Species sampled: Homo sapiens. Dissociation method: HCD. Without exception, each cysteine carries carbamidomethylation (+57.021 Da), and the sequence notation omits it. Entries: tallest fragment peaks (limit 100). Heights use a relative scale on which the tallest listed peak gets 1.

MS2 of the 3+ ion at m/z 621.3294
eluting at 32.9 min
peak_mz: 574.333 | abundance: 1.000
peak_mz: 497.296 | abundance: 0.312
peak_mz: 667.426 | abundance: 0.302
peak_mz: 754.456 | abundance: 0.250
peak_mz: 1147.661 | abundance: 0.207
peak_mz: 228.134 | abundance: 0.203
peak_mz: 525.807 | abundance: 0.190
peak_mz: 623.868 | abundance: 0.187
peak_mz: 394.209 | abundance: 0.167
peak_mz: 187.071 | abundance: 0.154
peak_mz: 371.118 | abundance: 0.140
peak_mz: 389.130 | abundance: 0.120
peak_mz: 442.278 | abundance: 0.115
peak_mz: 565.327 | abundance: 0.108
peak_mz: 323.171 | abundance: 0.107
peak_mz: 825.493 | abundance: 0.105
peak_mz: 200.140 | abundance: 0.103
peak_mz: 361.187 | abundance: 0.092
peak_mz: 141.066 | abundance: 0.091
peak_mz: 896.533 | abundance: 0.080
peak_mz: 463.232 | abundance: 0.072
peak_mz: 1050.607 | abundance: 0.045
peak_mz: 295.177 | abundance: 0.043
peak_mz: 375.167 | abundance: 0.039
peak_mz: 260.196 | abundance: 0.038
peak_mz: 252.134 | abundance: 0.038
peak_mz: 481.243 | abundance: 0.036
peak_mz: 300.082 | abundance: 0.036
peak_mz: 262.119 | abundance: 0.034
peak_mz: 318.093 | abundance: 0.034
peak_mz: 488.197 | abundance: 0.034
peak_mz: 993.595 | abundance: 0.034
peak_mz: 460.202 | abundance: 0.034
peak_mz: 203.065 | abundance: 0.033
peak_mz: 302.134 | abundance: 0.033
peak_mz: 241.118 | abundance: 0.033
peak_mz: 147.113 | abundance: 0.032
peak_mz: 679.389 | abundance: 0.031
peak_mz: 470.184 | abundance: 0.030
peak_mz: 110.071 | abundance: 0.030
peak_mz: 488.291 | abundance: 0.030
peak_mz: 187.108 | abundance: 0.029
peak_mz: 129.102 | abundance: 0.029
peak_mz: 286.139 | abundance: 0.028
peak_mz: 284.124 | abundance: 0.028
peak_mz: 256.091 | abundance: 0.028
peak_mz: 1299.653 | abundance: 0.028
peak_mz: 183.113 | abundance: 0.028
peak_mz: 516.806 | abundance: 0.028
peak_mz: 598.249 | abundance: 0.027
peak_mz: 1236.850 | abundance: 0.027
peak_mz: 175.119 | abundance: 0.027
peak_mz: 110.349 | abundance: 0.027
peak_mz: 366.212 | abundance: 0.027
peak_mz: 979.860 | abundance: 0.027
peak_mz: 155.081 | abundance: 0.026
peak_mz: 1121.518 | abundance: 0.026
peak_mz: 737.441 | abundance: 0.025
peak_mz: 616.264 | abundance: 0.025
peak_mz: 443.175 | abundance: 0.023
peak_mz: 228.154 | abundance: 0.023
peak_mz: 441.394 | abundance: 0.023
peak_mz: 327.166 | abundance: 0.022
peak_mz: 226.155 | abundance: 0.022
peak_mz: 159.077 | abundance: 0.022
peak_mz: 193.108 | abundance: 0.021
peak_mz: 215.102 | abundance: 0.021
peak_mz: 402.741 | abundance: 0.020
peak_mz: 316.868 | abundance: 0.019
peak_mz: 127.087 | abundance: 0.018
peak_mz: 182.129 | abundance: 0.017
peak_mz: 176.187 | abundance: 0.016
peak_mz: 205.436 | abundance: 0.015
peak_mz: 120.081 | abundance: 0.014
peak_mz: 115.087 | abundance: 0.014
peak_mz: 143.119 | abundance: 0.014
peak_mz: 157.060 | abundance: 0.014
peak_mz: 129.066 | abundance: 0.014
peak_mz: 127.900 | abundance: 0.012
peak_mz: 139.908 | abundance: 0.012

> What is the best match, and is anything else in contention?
{"ADSDVQVPGPAASPKPLGR": "99%"}

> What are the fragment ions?
175.12 y1
442.28 y4
667.43 y6
754.46 y7
825.49 y8
896.53 y9
497.30 y10(2+)
1050.61 y11
525.81 y11(2+)
1147.66 y12
574.33 y12(2+)
623.87 y13(2+)
187.07 b2
389.13 b4
488.20 b5
616.26 b6
488.29 y10-18(2+)
516.81 y11-18(2+)
565.33 y12-18(2+)
679.39 y14-17(2+)
256.09 b3-18
371.12 b4-18
470.18 b5-18
598.25 b6-18
159.08 a2
460.20 a5
127.09 int. PG-28
155.08 int. PG
187.11 int. DV-28
200.14 int. VQ-28
203.07 int. DS
215.10 int. DV
226.16 int. PK
228.13 int. VQ
252.13 int. PGP
284.12 int. SDV-18
300.08 int. DSD-18
302.13 int. SDV
318.09 int. DSD
323.17 int. PGPA
327.17 int. PAAS
394.21 int. PGPAA
481.24 int. PGPAAS